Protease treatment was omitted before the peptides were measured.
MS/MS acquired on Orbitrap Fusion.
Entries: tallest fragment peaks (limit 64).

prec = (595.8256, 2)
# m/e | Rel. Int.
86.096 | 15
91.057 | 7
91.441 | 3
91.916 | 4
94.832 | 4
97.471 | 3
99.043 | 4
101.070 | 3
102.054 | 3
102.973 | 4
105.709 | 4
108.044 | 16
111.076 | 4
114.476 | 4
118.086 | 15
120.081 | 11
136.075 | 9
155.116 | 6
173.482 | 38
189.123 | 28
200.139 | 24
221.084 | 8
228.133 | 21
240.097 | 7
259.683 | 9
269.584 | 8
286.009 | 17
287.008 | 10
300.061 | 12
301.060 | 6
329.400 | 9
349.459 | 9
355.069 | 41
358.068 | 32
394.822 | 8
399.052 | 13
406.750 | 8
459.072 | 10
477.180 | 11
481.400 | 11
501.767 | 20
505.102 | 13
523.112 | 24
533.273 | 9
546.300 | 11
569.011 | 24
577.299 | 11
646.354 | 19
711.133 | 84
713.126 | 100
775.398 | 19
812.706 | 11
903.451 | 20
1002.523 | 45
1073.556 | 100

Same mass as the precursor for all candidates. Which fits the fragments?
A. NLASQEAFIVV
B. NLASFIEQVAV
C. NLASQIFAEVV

Which one? B, NLASFIEQVAV. Matched b and y ions: 3 for A, 9 for B and 3 for C.

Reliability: confident
Peak annotations: {"b10": 1073.556, "b9": 1002.523, "y2": 189.123, "a2": 200.139, "b2": 228.133, "b8": 903.451, "b7": 775.398, "b6": 646.354, "y1": 118.086, "imm. L/I": 86.096, "imm. F": 120.081, "b5": 533.273, "imm. Q": 101.070, "imm. E": 102.054}